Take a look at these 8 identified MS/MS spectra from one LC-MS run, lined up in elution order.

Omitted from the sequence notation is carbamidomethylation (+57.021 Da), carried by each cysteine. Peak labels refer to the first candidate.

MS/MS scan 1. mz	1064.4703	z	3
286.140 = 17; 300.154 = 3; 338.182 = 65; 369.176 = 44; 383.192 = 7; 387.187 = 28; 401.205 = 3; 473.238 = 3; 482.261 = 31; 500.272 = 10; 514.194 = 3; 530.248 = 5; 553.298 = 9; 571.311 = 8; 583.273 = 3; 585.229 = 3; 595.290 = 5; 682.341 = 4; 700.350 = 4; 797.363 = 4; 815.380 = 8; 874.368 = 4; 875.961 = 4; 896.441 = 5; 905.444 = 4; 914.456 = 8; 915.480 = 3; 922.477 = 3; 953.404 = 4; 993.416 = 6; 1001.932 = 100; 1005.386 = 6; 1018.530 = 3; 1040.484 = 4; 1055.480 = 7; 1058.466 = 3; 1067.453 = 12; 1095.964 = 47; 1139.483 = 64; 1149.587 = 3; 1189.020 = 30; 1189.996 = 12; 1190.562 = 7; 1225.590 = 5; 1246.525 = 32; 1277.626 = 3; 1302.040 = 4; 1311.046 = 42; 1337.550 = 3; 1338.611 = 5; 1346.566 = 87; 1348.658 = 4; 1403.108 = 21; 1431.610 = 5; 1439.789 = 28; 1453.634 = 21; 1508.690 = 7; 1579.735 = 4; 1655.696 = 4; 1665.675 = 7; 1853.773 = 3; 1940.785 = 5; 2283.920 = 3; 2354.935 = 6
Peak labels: 338.182 -> y2 +YR; 1005.386 -> y8; 1431.610 -> y12; 874.368 -> y14 2+ +CR; 953.404 -> y16 2+ +GT; 1001.932 -> y17 2+ +P; 1067.453 -> y18 2+ +M; 1095.964 -> y19 2+ +G; 1139.483 -> y20 2+ +S; 1189.020 -> y21 2+ +V; 1246.525 -> y22 2+ +D; 1311.046 -> y23 2+ +E; 1346.566 -> y24 2+ +A; 1403.108 -> y25 2+ +I; 1453.634 -> y26 2+ +T; 286.140 -> b3 +DAV; 387.187 -> b4 +T; 500.272 -> b5 +I; 571.311 -> b6 +A; 700.350 -> b7 +E; 815.380 -> b8 +D; 914.456 -> b9 +V; 993.416 -> y17-NH3 2+; 1302.040 -> y23-H2O 2+; 1337.550 -> y24-H2O 2+; 369.176 -> b4-H2O; 482.261 -> b5-H2O; 553.298 -> b6-H2O; 682.341 -> b7-H2O; 797.363 -> b8-H2O; 896.441 -> b9-H2O; 1040.484 -> b11-H2O; 1058.466 -> p-H2O 3+
Best candidate: DAVTIAEDVSGMPGTCRPVTEGCMGFDYR, 0.99
Precursor error: +2.0 ppm
Bonds covered: 15 of 28
Organism: Psylliodes chrysocephalus

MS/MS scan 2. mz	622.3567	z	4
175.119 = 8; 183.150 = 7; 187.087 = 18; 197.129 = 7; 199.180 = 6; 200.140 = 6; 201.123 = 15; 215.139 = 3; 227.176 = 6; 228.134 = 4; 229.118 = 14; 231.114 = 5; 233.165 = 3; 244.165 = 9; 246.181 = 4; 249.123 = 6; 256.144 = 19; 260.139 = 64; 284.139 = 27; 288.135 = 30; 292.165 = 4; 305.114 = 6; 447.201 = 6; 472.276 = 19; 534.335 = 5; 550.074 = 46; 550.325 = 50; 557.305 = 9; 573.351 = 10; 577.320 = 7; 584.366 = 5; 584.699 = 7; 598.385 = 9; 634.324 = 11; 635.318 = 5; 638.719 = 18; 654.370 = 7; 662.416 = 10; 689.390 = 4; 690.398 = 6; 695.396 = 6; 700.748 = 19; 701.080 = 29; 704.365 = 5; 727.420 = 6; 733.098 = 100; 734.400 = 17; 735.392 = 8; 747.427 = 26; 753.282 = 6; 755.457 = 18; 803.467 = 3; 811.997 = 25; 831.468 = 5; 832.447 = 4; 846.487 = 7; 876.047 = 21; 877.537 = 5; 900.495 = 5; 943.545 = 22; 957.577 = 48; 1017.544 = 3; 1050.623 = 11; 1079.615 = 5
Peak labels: 246.181 -> y2 +VK; 577.320 -> y5 +TTE; 690.398 -> y6 +L; 747.427 -> y7 +G; 846.487 -> y8 +V; 943.545 -> y9 +P; 472.276 -> y9 2+; 1050.623 -> y20 2+; 700.748 -> y20 3+; 229.118 -> b2 +VE; 654.370 -> b13-H2O 2+; 201.123 -> a2; 701.080 -> y20 3+ isotope
Best candidate: VETGILKPGMVVTFAPVGLTTEVK, 0.90
Precursor error: +4.5 ppm
Bonds covered: 8 of 23
Organism: Psylliodes chrysocephalus

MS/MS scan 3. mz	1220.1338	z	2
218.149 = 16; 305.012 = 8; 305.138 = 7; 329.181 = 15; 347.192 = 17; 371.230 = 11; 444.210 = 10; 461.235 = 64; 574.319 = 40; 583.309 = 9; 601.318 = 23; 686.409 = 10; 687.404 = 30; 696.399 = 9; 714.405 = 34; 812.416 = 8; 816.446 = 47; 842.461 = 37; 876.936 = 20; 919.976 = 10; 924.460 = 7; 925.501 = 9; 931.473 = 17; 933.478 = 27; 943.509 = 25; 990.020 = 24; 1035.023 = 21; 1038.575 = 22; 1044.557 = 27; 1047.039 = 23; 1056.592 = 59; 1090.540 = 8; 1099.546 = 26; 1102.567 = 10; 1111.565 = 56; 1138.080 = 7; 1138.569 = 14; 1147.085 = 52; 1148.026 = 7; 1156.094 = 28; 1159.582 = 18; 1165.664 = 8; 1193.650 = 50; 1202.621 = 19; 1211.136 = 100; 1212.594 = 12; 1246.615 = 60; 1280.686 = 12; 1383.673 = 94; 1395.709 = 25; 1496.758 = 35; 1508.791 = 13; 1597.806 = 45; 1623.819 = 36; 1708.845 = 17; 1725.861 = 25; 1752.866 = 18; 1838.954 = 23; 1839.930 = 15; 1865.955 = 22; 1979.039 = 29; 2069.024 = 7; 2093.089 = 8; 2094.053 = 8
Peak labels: 218.149 -> y2 +AK; 347.192 -> y3 +E; 461.235 -> y4 +N; 574.319 -> y5 +L; 687.404 -> y6 +L; 816.446 -> y7 +E; 931.473 -> y8 +D; 1044.557 -> y9 +L; 1159.582 -> y10 +D; 1246.615 -> y11 +S; 1383.673 -> y12 +H; 1496.758 -> y13 +L; 1597.806 -> y14 +T; 1725.861 -> y15 +Q; 1838.954 -> y16 +L; 919.976 -> y16 2+; 2069.024 -> y18 +TE; 1035.023 -> y18 2+; 1099.546 -> y19 2+ +E; 1156.094 -> y20 2+ +L; 371.230 -> b3 +KLE; 601.318 -> b5 +TE; 714.405 -> b6 +L; 842.461 -> b7 +Q; 943.509 -> b8 +T; 1056.592 -> b9 +L; 1193.650 -> b10 +H; 1280.686 -> b11 +S; 1395.709 -> b12 +D; 1508.791 -> b13 +L; 1623.819 -> b14 +D; 812.416 -> b14 2+; 1752.866 -> b15 +E; 876.936 -> b15 2+; 1865.955 -> b16 +L; 933.478 -> b16 2+; 1979.039 -> b17 +L; 990.020 -> b17 2+; 2093.089 -> b18 +N; 1047.039 -> b18 2+; 1111.565 -> b19 2+ +E; 1147.085 -> b20 2+ +A; 329.181 -> y3-H2O; 444.210 -> y4-NH3; 1708.845 -> y15-NH3; 1090.540 -> y19-H2O 2+; 583.309 -> b5-H2O; 696.399 -> b6-H2O; 925.501 -> b8-H2O; 1038.575 -> b9-H2O; 1102.567 -> b19-H2O 2+; 1138.080 -> b20-H2O 2+; 1138.569 -> b20-NH3 2+; 686.409 -> a6; 1165.664 -> a10; 1211.136 -> p-H2O 2+
Best candidate: KLETELQTLHSDLDELLNEAK, 0.99
Precursor error: -0.4 ppm
Bonds covered: 19 of 20
Organism: Psylliodes chrysocephalus

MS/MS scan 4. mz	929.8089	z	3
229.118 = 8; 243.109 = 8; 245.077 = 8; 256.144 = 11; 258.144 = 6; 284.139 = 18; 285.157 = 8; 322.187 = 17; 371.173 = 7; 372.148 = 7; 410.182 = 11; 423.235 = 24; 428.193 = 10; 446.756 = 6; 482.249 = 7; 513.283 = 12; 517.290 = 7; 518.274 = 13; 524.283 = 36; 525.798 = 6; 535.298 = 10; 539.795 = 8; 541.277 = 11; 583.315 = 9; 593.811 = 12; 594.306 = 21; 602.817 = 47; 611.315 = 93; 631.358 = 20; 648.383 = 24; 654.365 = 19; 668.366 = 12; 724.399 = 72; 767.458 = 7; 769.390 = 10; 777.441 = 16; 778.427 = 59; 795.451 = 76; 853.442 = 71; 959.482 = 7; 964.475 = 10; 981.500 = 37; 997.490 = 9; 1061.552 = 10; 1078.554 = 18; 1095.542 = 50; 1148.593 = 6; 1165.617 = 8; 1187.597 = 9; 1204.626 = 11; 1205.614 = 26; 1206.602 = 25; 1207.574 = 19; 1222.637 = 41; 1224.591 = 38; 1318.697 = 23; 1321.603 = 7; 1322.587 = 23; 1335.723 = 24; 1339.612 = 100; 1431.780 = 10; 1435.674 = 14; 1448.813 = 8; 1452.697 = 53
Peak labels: 322.187 -> y2 +FR; 423.235 -> y3 +T; 524.283 -> y4 +T; 611.315 -> y5 +S; 724.399 -> y6 +L; 853.442 -> y7 +E; 981.500 -> y8 +Q; 1095.542 -> y9 +N; 1224.591 -> y10 +E; 1339.612 -> y11 +D; 1452.697 -> y12 +I; 285.157 -> b3 +QGV; 535.298 -> b5 +LH; 648.383 -> b6 +L; 795.451 -> b7 +F; 446.756 -> b8 2+ +P; 539.795 -> b9 2+ +W; 1165.617 -> b10 +S; 583.315 -> b10 2+; 1222.637 -> b11 +G; 1335.723 -> b12 +I; 668.366 -> b12 2+; 1448.813 -> b13 +I; 964.475 -> y8-NH3; 482.249 -> y8-H2O 2+; 1321.603 -> y11-H2O; 1322.587 -> y11-NH3; 1435.674 -> y12-NH3; 517.290 -> b5-H2O; 518.274 -> b5-NH3; 631.358 -> b6-NH3; 777.441 -> b7-H2O; 778.427 -> b7-NH3; 1061.552 -> b9-NH3; 1148.593 -> b10-NH3; 1204.626 -> b11-H2O; 1205.614 -> b11-NH3; 602.817 -> b11-H2O 2+; 1318.697 -> b12-NH3; 1431.780 -> b13-NH3; 959.482 -> b17-NH3 2+; 767.458 -> a7; 229.118 -> int(ID); 243.109 -> int(NQ); 245.077 -> int(DE); 256.144 -> int(PW-CO); 258.144 -> int(SGI); 284.139 -> int(PW); 371.173 -> int(PWS); 428.193 -> int(PWSG); 541.277 -> int(PWSGI); 654.365 -> int(PWSGII)
Best candidate: QGVLHLFPWSGIIDENQELSTTFR, 0.99
Precursor error: +0.7 ppm
Bonds covered: 19 of 23
Organism: Psylliodes chrysocephalus

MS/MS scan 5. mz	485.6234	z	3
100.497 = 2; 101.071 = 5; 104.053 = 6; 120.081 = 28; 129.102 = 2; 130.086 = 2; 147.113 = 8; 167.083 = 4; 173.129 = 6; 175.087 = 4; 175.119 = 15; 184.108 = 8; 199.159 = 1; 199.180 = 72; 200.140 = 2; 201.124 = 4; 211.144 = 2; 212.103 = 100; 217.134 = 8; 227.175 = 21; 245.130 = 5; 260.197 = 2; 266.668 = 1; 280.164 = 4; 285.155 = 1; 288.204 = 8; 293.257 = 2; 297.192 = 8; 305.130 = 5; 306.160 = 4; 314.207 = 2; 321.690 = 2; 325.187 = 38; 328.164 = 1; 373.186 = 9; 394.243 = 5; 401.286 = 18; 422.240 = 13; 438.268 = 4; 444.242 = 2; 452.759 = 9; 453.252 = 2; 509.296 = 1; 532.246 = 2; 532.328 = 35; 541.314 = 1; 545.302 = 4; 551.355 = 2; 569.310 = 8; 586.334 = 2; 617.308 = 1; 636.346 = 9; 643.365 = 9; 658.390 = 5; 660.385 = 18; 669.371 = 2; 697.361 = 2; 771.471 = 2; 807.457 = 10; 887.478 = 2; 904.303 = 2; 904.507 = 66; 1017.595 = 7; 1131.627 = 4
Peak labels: 175.119 -> y1 +R; 288.204 -> y2 +L; 401.286 -> y3 +L; 532.328 -> y4 +M; 266.668 -> y4 2+; 660.385 -> y5 +Q; 807.457 -> y6 +F; 904.507 -> y7 +P; 452.759 -> y7 2+; 1017.595 -> y8 +I; 509.296 -> y8 2+; 1131.627 -> y9 +N; 227.175 -> b2 +LI; 438.268 -> b4 +PN; 551.355 -> b5 +I; 643.365 -> y5-NH3; 887.478 -> y7-NH3; 444.242 -> y7-NH3 2+; 199.180 -> a2; 184.108 -> int(PN-CO); 211.144 -> int(IP); 212.103 -> int(PN); 217.134 -> int(PF-CO); 245.130 -> int(PF); 325.187 -> int(IPN); 373.186 -> int(PFQ); 422.240 -> int(PNIP); 569.310 -> int(PNIPF); 617.308 -> int(PFQML); 101.071 -> Imm-Q; 104.053 -> Imm-M; 120.081 -> Imm-F
Best candidate: LIPNIPFQMLLR, 0.99
Precursor error: +0.3 ppm
Bonds covered: 10 of 11
Probable co-eluting peptide: TVLIMELINNVAK, 3+, precursor 486.62. Ions: 147.113 -> y1; 201.124 -> b2; 314.207 -> b3; 545.302 -> y5; 658.390 -> y6; 771.471 -> y7

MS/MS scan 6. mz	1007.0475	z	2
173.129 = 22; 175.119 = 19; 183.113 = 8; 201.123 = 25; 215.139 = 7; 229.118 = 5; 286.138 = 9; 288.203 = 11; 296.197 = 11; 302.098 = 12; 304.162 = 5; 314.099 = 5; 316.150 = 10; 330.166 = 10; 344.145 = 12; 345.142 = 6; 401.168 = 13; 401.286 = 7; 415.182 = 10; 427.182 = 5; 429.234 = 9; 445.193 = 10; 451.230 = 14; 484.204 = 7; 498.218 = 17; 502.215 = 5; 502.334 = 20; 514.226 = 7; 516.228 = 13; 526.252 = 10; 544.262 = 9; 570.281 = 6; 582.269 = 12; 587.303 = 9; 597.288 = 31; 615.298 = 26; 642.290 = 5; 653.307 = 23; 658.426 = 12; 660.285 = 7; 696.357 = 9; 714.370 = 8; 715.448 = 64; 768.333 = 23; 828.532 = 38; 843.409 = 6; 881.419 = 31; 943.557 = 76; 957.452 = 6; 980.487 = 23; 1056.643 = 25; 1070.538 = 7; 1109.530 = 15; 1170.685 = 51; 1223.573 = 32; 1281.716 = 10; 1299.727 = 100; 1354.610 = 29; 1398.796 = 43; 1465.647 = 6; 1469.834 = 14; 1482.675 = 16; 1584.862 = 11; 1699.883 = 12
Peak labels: 175.119 -> y1 +R; 288.203 -> y2 +L; 401.286 -> y3 +L; 502.334 -> y4 +T; 658.426 -> y6 +GV; 715.448 -> y7 +G; 828.532 -> y8 +I; 943.557 -> y9 +D; 1056.643 -> y10 +I; 1170.685 -> y11 +N; 1299.727 -> y12 +E; 1398.796 -> y13 +V; 1469.834 -> y14 +A; 1584.862 -> y15 +D; 1699.883 -> y16 +D; 201.123 -> b2 +VT; 429.234 -> b4 +LD; 544.262 -> b5 +D; 615.298 -> b6 +A; 714.370 -> b7 +V; 843.409 -> b8 +E; 957.452 -> b9 +N; 1070.538 -> b10 +I; 1281.716 -> y12-H2O; 183.113 -> b2-H2O; 296.197 -> b3-H2O; 526.252 -> b5-H2O; 597.288 -> b6-H2O; 696.357 -> b7-H2O; 173.129 -> a2; 587.303 -> a6; 215.139 -> int(TL); 229.118 -> int(LD); 286.138 -> int(DAV); 302.098 -> int(DDA); 330.166 -> int(TLD); 344.145 -> int(LDD); 401.168 -> int(DDAV); 415.182 -> int(LDDA); 445.193 -> int(TLDD)
Best candidate: VTLDDAVENIDIGGVTLLR, 0.99
Precursor error: +0.7 ppm
Bonds covered: 16 of 18
Organism: Psylliodes chrysocephalus

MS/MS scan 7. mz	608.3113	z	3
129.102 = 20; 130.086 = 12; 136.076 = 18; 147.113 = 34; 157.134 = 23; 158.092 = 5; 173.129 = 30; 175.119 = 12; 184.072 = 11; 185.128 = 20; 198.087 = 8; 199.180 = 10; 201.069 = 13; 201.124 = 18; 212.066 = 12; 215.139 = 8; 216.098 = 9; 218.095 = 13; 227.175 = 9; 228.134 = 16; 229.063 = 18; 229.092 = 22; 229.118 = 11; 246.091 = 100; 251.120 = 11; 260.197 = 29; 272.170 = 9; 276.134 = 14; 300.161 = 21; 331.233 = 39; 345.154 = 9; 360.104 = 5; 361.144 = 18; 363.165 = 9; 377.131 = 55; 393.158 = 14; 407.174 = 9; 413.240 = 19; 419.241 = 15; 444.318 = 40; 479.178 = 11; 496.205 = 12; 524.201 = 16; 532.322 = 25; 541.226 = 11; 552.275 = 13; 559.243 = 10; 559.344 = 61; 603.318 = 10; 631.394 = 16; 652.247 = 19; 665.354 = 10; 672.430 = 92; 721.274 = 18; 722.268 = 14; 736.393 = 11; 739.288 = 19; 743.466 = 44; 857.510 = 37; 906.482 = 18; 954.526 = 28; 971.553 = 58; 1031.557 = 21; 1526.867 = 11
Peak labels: 147.113 -> y1 +K; 260.197 -> y2 +L; 331.233 -> y3 +A; 444.318 -> y4 +I; 559.344 -> y5 +D; 672.430 -> y6 +L; 743.466 -> y7 +A; 857.510 -> y8 +N; 971.553 -> y9 +N; 246.091 -> b2 +MN; 377.131 -> b3 +M; 524.201 -> b4 +F; 739.288 -> b6 +QS; 129.102 -> y1-H2O; 130.086 -> y1-NH3; 954.526 -> y9-NH3; 229.063 -> b2-NH3; 360.104 -> b3-NH3; 721.274 -> b6-H2O; 722.268 -> b6-NH3; 218.095 -> a2; 496.205 -> a4; 157.134 -> int(AL-CO); 173.129 -> int(SI-CO); 185.128 -> int(AL); 198.087 -> int(QS-H2O); 201.124 -> int(SI); 216.098 -> int(QS); 228.134 -> int(IN); 229.092 -> int(NN); 229.118 -> int(LD); 276.134 -> int(FQ); 345.154 -> int(FQS-H2O); 363.165 -> int(FQS); 393.158 -> int(NMF); 407.174 -> int(MFQ); 413.240 -> int(ALDI)
Best candidate: MNMFQSINNALDIALK, 0.99
Precursor error: +0.2 ppm
Bonds covered: 13 of 15
Organism: Psylliodes chrysocephalus

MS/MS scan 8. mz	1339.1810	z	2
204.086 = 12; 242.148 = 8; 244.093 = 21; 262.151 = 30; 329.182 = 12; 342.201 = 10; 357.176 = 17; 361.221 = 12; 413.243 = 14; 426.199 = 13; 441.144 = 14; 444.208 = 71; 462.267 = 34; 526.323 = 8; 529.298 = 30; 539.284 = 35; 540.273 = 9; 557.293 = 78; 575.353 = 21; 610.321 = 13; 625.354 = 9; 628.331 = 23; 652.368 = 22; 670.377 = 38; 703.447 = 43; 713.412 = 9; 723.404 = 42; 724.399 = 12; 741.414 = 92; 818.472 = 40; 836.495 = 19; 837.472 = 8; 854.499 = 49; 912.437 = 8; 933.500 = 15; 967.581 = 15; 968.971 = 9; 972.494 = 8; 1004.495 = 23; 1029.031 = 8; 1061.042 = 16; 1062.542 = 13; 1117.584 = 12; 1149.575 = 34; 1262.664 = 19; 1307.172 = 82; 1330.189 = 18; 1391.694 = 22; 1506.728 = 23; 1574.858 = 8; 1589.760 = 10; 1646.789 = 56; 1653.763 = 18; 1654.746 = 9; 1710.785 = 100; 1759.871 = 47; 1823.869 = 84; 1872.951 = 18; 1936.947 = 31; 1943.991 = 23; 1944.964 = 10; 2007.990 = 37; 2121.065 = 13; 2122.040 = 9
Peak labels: 262.151 -> y2 +SR; 361.221 -> y3 +V; 462.267 -> y4 +T; 575.353 -> y5 +L; 703.447 -> y6 +K; 818.472 -> y7 +D; 933.500 -> y8 +D; 1062.542 -> y9 +E; 1149.575 -> y10 +S; 1262.664 -> y11 +L; 1391.694 -> y12 +E; 1506.728 -> y13 +D; 1653.763 -> y14 +M[Oxidation]; 1710.785 -> y15 +G; 1823.869 -> y16 +L; 912.437 -> y16 2+; 1936.947 -> y17 +I; 2007.990 -> y18 +A; 1004.495 -> y18 2+; 2121.065 -> y19 +I; 1061.042 -> y19 2+; 1117.584 -> y20 2+ +I; 329.182 -> b3 +SLQ; 444.208 -> b4 +D; 557.293 -> b5 +I; 670.377 -> b6 +I; 741.414 -> b7 +A; 854.499 -> b8 +I; 967.581 -> b9 +L; 1589.760 -> y14-CH4SO; 1646.789 -> y15-CH4SO; 1759.871 -> y16-CH4SO; 1872.951 -> y17-CH4SO; 1943.991 -> y18-CH4SO; 972.494 -> y18-CH4SO 2+; 426.199 -> b4-H2O; 539.284 -> b5-H2O; 652.368 -> b6-H2O; 723.404 -> b7-H2O; 836.495 -> b8-H2O; 837.472 -> b8-NH3; 529.298 -> a5; 1330.189 -> p-H2O 2+; 242.148 -> int(LQ); 244.093 -> int(QD); 342.201 -> int(DII); 357.176 -> int(LQD)
Best candidate: SLQDIIAILGM[Oxidation]DELSEDDKLTVSR, 0.99
Precursor error: -2.0 ppm
Bonds covered: 20 of 23
Organism: Psylliodes chrysocephalus

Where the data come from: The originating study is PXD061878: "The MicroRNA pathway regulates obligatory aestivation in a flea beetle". Source organism: Psylliodes chrysocephalus. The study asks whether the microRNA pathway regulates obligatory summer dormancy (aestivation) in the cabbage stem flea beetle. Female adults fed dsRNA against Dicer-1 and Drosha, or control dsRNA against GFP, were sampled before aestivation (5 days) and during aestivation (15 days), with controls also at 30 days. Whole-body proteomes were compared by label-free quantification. Sample conditions: material: whole body, adult females (pool of 4). The enzyme used for digestion was trypsin. Note that the data were acquired on Q Exactive with HCD fragmentation.